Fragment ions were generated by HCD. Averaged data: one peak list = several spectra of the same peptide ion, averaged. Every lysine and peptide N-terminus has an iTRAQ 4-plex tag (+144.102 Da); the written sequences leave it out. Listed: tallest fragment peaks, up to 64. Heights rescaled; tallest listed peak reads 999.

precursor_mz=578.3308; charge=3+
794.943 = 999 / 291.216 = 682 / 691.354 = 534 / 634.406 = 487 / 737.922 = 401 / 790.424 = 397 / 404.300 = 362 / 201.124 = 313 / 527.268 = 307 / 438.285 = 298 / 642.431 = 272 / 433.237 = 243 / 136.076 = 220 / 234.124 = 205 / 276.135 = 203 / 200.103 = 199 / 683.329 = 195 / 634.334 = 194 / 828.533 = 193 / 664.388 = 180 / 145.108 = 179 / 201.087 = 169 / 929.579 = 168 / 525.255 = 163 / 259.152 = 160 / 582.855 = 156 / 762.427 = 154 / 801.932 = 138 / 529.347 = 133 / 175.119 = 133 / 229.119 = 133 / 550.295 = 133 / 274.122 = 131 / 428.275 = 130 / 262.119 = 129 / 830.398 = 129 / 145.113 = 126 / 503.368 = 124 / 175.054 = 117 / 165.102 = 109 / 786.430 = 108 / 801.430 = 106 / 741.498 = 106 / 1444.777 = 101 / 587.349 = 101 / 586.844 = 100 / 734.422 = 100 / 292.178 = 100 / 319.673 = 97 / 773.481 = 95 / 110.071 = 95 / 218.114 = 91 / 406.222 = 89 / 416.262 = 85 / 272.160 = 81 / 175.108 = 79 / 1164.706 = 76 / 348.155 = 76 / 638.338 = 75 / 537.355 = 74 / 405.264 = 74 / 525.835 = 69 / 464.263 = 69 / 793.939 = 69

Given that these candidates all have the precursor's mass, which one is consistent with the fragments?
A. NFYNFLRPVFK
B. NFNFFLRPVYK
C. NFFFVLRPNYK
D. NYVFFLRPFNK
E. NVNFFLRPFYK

A

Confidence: near certain, 99%
Ion assignments: y1 291.216, y2 438.285, y3 537.355, y4 634.406, y7++ 525.835, y8 1164.706, y8++ 582.855, y9++ 664.388, y10++ 737.922, b1 259.152, b2 406.222, b4 683.329, b5 830.398, b7++ 550.295, y5-NH3 773.481, imm(Y) 136.076, whole tag 145.108